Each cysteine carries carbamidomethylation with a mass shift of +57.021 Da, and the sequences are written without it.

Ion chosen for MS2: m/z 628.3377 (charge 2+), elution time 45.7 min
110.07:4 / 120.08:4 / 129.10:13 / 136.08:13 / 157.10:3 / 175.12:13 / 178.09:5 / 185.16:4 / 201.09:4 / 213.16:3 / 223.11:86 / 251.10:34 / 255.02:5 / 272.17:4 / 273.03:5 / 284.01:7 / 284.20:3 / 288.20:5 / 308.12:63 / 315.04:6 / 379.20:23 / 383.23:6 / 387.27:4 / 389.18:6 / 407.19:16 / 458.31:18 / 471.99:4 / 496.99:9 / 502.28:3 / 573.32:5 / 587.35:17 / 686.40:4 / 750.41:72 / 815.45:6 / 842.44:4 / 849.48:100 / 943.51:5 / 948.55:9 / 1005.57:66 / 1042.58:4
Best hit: SYGVVYEAVIR
Est. probability: 99%
Molecular formula: C58H90N14O17
Calculated monoisotopic mass: 1254.6608 Da
Error: +0.0 ppm
Cleavages seen: 9 of 10
Protein match: Serine/threonine-protein kinase PDIK1L (PDIK1L, Q8N165)
Protein's organism: Homo sapiens
Neutral mass: 1254.661 Da
Order not shown by the fragments: S1-Y2
What each peak is: int. GV-CO (129.10) | immonium Y (136.08) | int. GV (157.10) | y1 (175.12) | int. VI-CO (185.16) | int. EA (201.09) | int. VI (213.16) | a2 (223.11) | b2 (251.10) | int. AVI (284.20) | y2 (288.20) | b3 (308.12) | a4 (379.20) | y3 (387.27) | b4-H2O (389.18) | b4 (407.19) | y4 (458.31) | y5 (587.35) | y6 (750.41) | y7 (849.48) | y8 (948.55) | y9 (1005.57)

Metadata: The specimen is from Homo sapiens. Fragment ions were generated by HCD.